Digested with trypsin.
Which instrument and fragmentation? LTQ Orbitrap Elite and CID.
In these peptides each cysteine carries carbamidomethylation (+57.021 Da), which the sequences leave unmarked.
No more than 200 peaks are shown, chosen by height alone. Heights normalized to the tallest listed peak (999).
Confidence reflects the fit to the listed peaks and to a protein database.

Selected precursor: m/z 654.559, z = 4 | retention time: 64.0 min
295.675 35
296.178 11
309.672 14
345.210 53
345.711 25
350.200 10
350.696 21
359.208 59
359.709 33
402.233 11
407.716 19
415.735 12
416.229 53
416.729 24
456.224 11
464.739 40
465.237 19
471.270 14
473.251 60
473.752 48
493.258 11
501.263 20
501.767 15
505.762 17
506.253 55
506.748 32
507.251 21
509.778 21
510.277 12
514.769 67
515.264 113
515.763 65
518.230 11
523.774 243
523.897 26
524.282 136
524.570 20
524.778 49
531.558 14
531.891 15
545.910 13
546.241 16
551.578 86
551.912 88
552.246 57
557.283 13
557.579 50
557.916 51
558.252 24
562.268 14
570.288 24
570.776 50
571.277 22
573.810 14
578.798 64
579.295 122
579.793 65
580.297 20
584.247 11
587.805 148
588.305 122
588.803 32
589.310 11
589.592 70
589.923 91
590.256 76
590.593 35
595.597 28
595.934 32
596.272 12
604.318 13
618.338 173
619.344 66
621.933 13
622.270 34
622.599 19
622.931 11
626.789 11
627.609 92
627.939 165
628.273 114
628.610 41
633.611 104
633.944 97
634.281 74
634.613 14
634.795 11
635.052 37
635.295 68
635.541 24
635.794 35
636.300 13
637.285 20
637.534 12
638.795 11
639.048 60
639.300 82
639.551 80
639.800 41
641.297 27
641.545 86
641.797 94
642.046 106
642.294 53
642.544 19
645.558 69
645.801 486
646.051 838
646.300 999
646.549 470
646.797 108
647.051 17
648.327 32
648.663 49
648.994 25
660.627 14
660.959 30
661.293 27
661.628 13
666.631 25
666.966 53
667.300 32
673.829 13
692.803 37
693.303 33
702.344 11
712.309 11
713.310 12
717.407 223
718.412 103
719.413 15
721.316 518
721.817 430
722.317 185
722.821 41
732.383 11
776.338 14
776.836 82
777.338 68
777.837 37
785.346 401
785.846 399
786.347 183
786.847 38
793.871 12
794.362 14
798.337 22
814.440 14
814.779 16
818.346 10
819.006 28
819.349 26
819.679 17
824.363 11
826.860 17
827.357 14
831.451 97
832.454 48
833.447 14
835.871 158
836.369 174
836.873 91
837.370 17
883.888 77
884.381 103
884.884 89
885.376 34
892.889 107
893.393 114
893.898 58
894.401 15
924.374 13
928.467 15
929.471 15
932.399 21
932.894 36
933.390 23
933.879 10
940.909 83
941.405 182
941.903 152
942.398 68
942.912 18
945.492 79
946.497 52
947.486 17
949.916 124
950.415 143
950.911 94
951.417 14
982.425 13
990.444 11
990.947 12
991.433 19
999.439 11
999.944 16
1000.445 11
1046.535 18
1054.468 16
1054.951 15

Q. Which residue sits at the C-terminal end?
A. K, lysine.

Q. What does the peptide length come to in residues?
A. The peptide has 23 residues.

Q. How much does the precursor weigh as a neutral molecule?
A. Taking the proton mass 1.00728 off the m/z and then multiplying by 4 gives 2614.207 Da.

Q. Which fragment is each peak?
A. y9²⁺ (506.253), y11²⁺ (635.295), y12²⁺ (692.803), y13²⁺ (721.316), y14²⁺ (785.346), y14³⁺ (523.897), y15²⁺ (835.871), y15³⁺ (557.579), y16²⁺ (892.889), y16³⁺ (595.597), y17²⁺ (949.916), y17³⁺ (633.611), y18²⁺ (999.439), y18³⁺ (666.631), b4 (471.270), b5 (618.338), b5²⁺ (309.672), b6 (717.407), b6²⁺ (359.208), b7 (831.451), b7²⁺ (416.229), b8 (945.492), b8²⁺ (473.251), b9 (1046.535), b9²⁺ (523.774), b10²⁺ (587.805), b12²⁺ (673.829), y13-H2O²⁺ (712.309), y14-H2O²⁺ (776.338), y14-NH3²⁺ (776.836), y15-H2O²⁺ (826.860), y16-H2O²⁺ (883.888), y16-NH3²⁺ (884.381), y17-H2O²⁺ (940.909), y17-NH3²⁺ (941.405), y18-H2O²⁺ (990.444), b6-H2O²⁺ (350.200), b6-NH3²⁺ (350.696), b7-NH3²⁺ (407.716), b8-NH3 (928.467), b8-NH3²⁺ (464.739), b9-H2O²⁺ (514.769), b9-NH3²⁺ (515.264), b10-H2O²⁺ (578.798), b10-NH3²⁺ (579.295), b14-H2O²⁺ (793.871), b14-NH3²⁺ (794.362), b6²⁺+i (359.709), b7²⁺+i (416.729), b8-NH3²⁺+i (465.237), b8²⁺+i (473.752), b9-NH3²⁺+i (515.763), y15³⁺+i (557.916), y15³⁺+2i (558.252), b10-NH3²⁺+i (579.793), b10-NH3²⁺+2i (580.297), b10²⁺+i (588.305), b10²⁺+2i (588.803), b10²⁺+3i (589.310), y16³⁺+i (595.934), y16³⁺+2i (596.272), b5+i (619.344), y17³⁺+i (633.944), y17³⁺+2i (634.281), y17³⁺+3i (634.613), y11²⁺+i (635.794), y11²⁺+2i (636.300), y18³⁺+i (666.966), y18³⁺+2i (667.300), y12²⁺+i (693.303), b6+i (718.412), b6+2i (719.413), y13²⁺+i (721.817), y13²⁺+2i (722.317), y13²⁺+3i (722.821), y14-NH3²⁺+i (777.338), y14-NH3²⁺+2i (777.837), y14²⁺+i (785.846), y14²⁺+2i (786.347), y14²⁺+3i (786.847), y15-H2O²⁺+i (827.357), b7+i (832.454), y15²⁺+i (836.369), y15²⁺+2i (836.873), y15²⁺+3i (837.370), y16-NH3²⁺+i (884.884), y16²⁺+i (893.393), y16²⁺+2i (893.898), y16²⁺+3i (894.401), b8-NH3+i (929.471), y17-NH3²⁺+i (941.903), y17-NH3²⁺+2i (942.398), b8+i (946.497), y17²⁺+i (950.415), y17²⁺+2i (950.911), y17²⁺+3i (951.417), y18-H2O²⁺+i (990.947), y18²⁺+i (999.944), y18²⁺+2i (1000.445)

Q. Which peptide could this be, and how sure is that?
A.
1. IRNSFVNNTQGDEENGFSDRTSK [confident]